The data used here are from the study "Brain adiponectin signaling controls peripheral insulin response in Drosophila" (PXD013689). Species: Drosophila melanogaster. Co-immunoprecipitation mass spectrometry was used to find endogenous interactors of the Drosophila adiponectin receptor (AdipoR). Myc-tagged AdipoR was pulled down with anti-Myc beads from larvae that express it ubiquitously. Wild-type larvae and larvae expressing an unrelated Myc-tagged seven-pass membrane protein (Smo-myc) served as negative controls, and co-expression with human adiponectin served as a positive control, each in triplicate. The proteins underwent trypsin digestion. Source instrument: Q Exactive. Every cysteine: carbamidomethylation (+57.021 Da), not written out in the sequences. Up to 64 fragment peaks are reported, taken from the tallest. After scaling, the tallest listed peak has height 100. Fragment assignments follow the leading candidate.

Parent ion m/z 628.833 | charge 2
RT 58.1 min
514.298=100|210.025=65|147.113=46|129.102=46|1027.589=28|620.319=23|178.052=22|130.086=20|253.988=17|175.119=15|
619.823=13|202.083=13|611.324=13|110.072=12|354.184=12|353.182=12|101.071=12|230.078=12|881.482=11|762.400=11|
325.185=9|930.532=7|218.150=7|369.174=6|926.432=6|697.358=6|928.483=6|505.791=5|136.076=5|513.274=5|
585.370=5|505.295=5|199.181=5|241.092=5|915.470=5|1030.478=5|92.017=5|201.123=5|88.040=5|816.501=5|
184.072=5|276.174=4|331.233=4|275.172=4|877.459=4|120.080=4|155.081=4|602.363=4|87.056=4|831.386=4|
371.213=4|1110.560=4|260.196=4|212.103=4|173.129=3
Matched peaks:
m/z 147.11: y1 +K
m/z 218.15: y2 +A
m/z 331.23: y3 +L
m/z 602.36: y5 +RD
m/z 816.50: y7 +TI
m/z 930.53: y8 +N
m/z 1027.59: y9 +P
m/z 514.30: y9²⁺
m/z 230.08: b2 +ND
m/z 926.43: b8
m/z 1110.56: b10 +LA
m/z 129.10: y1-H2O
m/z 130.09: y1-NH3
m/z 201.12: y2-NH3
m/z 505.30: y9-H2O²⁺
m/z 505.79: y9-NH3²⁺
m/z 87.06: a1
m/z 202.08: a2
m/z 619.82: precursor-H2O²⁺
m/z 620.32: precursor-NH3²⁺
m/z 212.10: int(PN)
m/z 697.36: int(PNTIRD)
m/z 88.04: imm(D)
Call: NDPNTIRDLAK (prob. 0.99)
Molecular formula: C52H89N17O19; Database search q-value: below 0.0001; From protein: Ras-like GTP-binding protein Rho1 (Rho1, P48148); Position in protein: 123-133